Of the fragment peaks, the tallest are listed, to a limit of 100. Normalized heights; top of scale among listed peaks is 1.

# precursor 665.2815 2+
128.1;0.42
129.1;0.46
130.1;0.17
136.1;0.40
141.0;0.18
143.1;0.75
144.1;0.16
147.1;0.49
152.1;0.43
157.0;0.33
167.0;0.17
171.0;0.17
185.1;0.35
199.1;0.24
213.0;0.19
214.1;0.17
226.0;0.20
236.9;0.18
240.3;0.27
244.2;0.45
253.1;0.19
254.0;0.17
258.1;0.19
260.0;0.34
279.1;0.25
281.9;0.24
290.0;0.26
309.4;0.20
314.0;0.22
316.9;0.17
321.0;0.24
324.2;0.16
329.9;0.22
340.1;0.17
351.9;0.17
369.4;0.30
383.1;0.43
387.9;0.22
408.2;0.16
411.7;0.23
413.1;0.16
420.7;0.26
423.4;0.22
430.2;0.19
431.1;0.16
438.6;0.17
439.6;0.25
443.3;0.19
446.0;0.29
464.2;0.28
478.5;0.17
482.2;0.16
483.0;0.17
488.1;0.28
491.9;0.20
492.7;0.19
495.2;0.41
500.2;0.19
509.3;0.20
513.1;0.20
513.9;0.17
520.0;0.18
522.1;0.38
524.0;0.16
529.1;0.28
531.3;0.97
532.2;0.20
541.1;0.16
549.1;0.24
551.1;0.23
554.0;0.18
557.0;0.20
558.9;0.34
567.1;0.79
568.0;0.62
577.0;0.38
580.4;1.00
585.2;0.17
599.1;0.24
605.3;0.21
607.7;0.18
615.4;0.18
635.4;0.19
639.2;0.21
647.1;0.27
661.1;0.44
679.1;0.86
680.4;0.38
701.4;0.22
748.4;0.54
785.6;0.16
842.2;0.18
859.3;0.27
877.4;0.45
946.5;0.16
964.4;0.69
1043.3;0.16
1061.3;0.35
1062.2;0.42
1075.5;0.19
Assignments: 580.4 y11++ | 679.1 y7 | 143.1 a2 | 964.4 y10-H3PO4 | 748.4 y8-H3PO4 or b7 | 147.1 y1 | 129.1 y1-H2O | 877.4 y9-H3PO4 | 1062.2 y10 | 495.2 y5 | 1061.3 y11-H3PO4 | 240.3 a3 | 321.0 y3 | 171.0 b2 | 408.2 y4
Top hit: AVPSES[Phospho]PSSSSSK
Chance of being right: 75%
Could also be: AVPSESPS[Phospho]SSSSK (15%)
From protein: General transcription factor IIE subunit 2 (Gtf2e2, Q9D902)
Protein's organism: Mus musculus

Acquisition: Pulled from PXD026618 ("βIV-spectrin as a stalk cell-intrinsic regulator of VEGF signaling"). The sample was prepared from Mus musculus. Conditions of this sample: material: endothelial cells; extract: phosphopeptide enrichment, TiO2. What were the spectra measured on? Orbitrap Fusion Lumos. MS2 resolution: low (0.5 m/z tolerance).